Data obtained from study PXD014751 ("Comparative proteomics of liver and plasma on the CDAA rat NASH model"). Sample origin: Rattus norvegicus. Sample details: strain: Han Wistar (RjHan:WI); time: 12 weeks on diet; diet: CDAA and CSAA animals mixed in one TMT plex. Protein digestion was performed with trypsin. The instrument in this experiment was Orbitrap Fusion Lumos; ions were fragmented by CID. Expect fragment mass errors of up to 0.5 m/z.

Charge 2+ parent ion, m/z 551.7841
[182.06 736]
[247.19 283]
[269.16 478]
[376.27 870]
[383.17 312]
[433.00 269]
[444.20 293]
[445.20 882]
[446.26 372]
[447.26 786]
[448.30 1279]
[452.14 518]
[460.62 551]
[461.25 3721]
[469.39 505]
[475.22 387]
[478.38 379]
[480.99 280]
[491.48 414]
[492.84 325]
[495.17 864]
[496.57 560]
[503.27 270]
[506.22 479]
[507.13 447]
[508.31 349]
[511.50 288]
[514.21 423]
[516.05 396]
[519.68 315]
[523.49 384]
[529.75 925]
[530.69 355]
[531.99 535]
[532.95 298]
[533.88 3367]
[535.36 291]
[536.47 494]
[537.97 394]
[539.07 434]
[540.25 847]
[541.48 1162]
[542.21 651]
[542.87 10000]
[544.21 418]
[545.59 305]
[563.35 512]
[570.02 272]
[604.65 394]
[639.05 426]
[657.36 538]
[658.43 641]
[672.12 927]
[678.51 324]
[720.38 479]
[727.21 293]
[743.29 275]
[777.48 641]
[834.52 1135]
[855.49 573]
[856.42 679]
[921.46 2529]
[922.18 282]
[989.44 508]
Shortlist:
1) (tmt)-YVDLGGSY (0.95)
Modified residues: a TMT 6/10/11-plex tag on the N-terminus
Formula: C48[13C]4H76N9[15N]O16
Monoisotopic mass: 1101.5545 Da
Intensity explained: 32%
Organism: Rattus norvegicus
Observed mass: 1101.554 Da
Order taken from the database: Y1-L4
Peak labels: 182.06 is y1, 269.16 is y2, 383.17 is y4, 720.38 is b4, 777.48 is b5, 834.52 is b6, 921.46 is b7, 542.87 is p-H2O++